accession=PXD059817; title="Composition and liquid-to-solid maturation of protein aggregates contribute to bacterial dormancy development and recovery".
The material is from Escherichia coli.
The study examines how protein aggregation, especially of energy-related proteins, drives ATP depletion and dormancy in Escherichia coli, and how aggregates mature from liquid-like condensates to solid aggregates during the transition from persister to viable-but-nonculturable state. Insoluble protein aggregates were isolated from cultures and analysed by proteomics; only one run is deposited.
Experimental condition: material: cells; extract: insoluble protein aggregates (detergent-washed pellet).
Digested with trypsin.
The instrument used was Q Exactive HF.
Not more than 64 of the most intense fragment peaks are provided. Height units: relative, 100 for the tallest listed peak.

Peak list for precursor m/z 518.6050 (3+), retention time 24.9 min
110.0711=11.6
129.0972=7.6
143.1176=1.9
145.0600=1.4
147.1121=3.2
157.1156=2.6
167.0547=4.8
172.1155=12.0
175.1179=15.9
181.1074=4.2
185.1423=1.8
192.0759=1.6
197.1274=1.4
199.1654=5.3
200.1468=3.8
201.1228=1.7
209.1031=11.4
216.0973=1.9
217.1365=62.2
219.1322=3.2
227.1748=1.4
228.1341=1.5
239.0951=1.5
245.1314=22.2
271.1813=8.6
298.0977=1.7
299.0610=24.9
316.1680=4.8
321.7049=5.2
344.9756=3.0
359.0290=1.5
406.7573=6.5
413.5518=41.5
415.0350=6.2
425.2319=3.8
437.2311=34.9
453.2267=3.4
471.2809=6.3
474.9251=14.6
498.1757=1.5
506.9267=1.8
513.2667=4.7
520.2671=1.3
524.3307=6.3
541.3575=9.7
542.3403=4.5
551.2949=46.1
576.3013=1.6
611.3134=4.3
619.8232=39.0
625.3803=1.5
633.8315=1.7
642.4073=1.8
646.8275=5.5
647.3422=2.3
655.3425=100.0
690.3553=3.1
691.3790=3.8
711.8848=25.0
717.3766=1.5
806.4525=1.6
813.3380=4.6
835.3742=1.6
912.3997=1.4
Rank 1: MLAHC[Carbamidomethyl]EAVTPIRR
Chance of being right: 99%
PTMs: carbamidomethylation on C5; Molecular formula: C65H112N22O18S2; Error: -2.2 ppm; Bond coverage: 10 of 12; Protein match: Enoyl-[acyl-carrier-protein] reductase [NADH] FabI (fabI, P0AEK5); Species: Escherichia coli; Neutral mass: 1552.793 Da
Marked peaks:
* 110.0711 = immonium H
* 175.1179 = y1
* 181.1074 = int(AH-CO)
* 201.1228 = int(VT)
* 209.1031 = int(AH)
* 217.1365 = a2
* 245.1314 = b2
* 271.1813 = y4 2+
* 298.0977 = int(HC[Carbamidomethyl])
* 316.1680 = b3
* 321.7049 = y5 2+
* 406.7573 = y7 2+
* 413.5518 = y10 3+
* 425.2319 = a4
* 437.2311 = y11 3+
* 453.2267 = b4
* 471.2809 = y8 2+
* 474.9251 = y12 3+
* 498.1757 = int(AHC[Carbamidomethyl]E)
* 524.3307 = y4-NH3
* 541.3575 = y4
* 551.2949 = y9 2+
* 611.3134 = y10-NH3 2+
* 619.8232 = y10 2+
* 625.3803 = y5-NH3
* 642.4073 = y5
* 646.8275 = y11-NH3 2+
* 655.3425 = y11 2+
* 690.3553 = b12 2+
* 711.8848 = y12 2+
* 813.3380 = b7
* 912.3997 = b8